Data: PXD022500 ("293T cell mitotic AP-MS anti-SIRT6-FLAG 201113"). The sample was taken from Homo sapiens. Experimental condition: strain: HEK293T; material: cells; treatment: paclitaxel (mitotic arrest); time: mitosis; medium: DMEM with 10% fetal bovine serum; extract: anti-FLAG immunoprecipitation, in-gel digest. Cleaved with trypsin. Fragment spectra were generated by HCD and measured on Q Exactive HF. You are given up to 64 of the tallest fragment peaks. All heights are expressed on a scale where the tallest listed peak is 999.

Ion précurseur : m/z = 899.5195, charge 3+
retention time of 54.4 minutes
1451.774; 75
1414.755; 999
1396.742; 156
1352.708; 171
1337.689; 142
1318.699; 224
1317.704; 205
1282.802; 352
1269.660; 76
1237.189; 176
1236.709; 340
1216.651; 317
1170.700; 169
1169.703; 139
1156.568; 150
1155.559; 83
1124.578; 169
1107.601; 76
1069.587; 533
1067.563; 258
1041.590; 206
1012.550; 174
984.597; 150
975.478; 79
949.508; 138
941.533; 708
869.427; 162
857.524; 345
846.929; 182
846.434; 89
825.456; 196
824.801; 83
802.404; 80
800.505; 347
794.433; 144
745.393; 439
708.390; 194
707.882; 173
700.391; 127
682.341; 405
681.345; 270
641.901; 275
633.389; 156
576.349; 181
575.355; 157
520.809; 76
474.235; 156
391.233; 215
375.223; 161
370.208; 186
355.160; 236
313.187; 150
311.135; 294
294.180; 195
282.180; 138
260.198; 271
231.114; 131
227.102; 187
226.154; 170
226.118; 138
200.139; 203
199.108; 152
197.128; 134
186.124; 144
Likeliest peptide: K[Carbamidomethyl]PPPVPALPSKLPTFGAPEQLVDLK
Assignment confidence: 35%
Alternatives: [Carbamidomethyl]-KPPPVPALPSKLPTFGAPEQLVDLK - 35%
The peaks do not settle the modification site.
Neutral mass: 2695.537 Da
Identified fragments (first sequence):
1451.774; 75 (?)
1414.755; 999 (y13)
1396.742; 156 (y13-18)
1352.708; 171 (?)
1337.689; 142 (?)
1318.699; 224 (y12 isotope)
1317.704; 205 (y12)
1282.802; 352 (?)
1269.660; 76 (?)
1237.189; 176 (?)
1236.709; 340 (?)
1216.651; 317 (y11)
1170.700; 169 (b11 isotope)
1169.703; 139 (b11)
1156.568; 150 (?)
1155.559; 83 (?)
1124.578; 169 (?)
1107.601; 76 (?)
1069.587; 533 (y10)
1067.563; 258 (?)
1041.590; 206 (?)
1012.550; 174 (?)
984.597; 150 (?)
975.478; 79 (?)
949.508; 138 (?)
941.533; 708 (y8)
869.427; 162 (?)
857.524; 345 (b8)
846.929; 182 (?)
846.434; 89 (?)
825.456; 196 (?)
824.801; 83 (?)
802.404; 80 (?)
800.505; 347 (?)
794.433; 144 (?)
745.393; 439 (?)
708.390; 194 (?)
707.882; 173 (y13^2)
700.391; 127 (?)
682.341; 405 (internal-PEQLVD)
681.345; 270 (?)
641.901; 275 (b12^2)
633.389; 156 (b12-17^2)
576.349; 181 (b5)
575.355; 157 (internal-PPVPAL)
520.809; 76 (?)
474.235; 156 (internal-PTFGA)
391.233; 215 (internal-PPPV)
375.223; 161 (y3)
370.208; 186 (?)
355.160; 236 (internal-PEQ)
313.187; 150 (internal-PSK)
311.135; 294 (?)
294.180; 195 (internal-PPV)
282.180; 138 (internal-PAL)
260.198; 271 (y2)
231.114; 131 (?)
227.102; 187 (?)
226.154; 170 (?)
226.118; 138 (internal-GAP)
200.139; 203 (?)
199.108; 152 (?)
197.128; 134 (?)
186.124; 144 (?)